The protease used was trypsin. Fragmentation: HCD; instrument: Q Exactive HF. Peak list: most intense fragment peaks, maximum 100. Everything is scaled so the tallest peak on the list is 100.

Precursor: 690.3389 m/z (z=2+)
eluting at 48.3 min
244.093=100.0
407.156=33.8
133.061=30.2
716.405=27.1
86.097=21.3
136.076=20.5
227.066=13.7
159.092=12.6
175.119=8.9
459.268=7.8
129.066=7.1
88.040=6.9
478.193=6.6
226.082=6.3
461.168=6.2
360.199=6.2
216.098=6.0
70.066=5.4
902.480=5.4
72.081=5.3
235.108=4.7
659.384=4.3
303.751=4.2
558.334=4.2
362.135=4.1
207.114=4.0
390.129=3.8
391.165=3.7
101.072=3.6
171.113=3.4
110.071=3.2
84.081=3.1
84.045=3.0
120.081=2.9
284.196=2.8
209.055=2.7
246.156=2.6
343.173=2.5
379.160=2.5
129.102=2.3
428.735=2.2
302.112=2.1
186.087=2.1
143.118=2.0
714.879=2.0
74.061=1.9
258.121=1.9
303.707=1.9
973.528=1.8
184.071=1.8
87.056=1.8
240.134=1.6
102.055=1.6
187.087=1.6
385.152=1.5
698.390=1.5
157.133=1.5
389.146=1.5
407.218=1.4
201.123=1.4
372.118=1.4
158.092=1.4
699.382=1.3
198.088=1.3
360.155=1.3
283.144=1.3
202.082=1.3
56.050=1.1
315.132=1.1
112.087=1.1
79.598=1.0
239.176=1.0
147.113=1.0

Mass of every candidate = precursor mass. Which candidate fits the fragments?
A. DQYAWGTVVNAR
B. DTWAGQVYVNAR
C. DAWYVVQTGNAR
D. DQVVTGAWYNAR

A. Tally of matched b and y ions: 12 for A, 4 for B, 3 for C and 4 for D.

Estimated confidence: 99%
Interpreted peaks:
175.119: y1 +R
246.156: y2 +A
360.199: y3 +N
459.268: y4 +V
558.334: y5 +V
659.384: y6 +T
716.405: y7 +G
902.480: y8 +W
973.528: y9 +A
244.093: b2 +DQ
407.156: b3 +Y
478.193: b4 +A
158.092: y1-NH3
343.173: y3-NH3
698.390: y7-H2O
699.382: y7-NH3
226.082: b2-H2O
227.066: b2-NH3
389.146: b3-H2O
390.129: b3-NH3
461.168: b4-NH3
88.040: a1
216.098: a2
379.160: a3
186.087: int. NA
201.123: int. TV
207.114: int. YA-CO
235.108: int. YA
258.121: int. AW
72.081: imm V
74.061: imm T
84.045: imm Q-NH3
87.056: imm N
101.072: imm Q
112.087: imm R-NH3
136.076: imm Y
159.092: imm W